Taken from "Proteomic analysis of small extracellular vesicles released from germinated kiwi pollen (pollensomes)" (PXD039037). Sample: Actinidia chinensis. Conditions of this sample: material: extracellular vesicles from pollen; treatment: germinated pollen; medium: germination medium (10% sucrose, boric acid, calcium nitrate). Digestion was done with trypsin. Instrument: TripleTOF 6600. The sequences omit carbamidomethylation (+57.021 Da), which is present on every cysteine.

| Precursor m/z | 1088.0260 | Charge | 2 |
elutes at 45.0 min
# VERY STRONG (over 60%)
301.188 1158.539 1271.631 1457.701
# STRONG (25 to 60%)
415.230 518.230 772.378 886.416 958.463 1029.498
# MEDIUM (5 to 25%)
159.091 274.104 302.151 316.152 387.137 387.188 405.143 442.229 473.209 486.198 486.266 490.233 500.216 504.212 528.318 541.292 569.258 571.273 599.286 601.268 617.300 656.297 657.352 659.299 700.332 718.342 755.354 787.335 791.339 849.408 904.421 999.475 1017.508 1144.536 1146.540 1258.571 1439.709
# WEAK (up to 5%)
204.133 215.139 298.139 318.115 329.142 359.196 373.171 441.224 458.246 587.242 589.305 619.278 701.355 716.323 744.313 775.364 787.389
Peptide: LSDAMVTWIEAWDELNPGK
P(correct): 99%
Other possibilities: n/a
Chemical formula: C98H147N23O31S
Precursor error: +0.9 ppm
Cleavages seen: 15 of 18
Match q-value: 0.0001
Protein's organism: Actinidia chinensis
Labelled peaks:
| m/z | ion |
|---|---|
| 204.133 | y2 |
| 301.188 | y3 |
| 415.230 | y4 |
| 528.318 | y5 |
| 657.352 | y6 |
| 772.378 | y7 |
| 958.463 | y8 |
| 1029.498 | y9 |
| 1158.539 | y10 |
| 1271.631 | y11 |
| 1457.701 | y12 |
| 316.152 | b3 |
| 387.188 | b4 |
| 518.230 | b5 |
| 617.300 | b6 |
| 718.342 | b7 |
| 904.421 | b8 |
| 1017.508 | b9 |
| 1146.540 | b10 |
| 755.354 | y7-NH3 |
| 1439.709 | y12-H2O |
| 298.139 | b3-H2O |
| 500.216 | b5-H2O |
| 599.286 | b6-H2O |
| 700.332 | b7-H2O |
| 886.416 | b8-H2O |
| 490.233 | a5 |
| 589.305 | a6 |
| 274.104 | int. SDA |
| 302.151 | int. AMV |
| 405.143 | int. SDAM |
| 159.091 | Imm-W |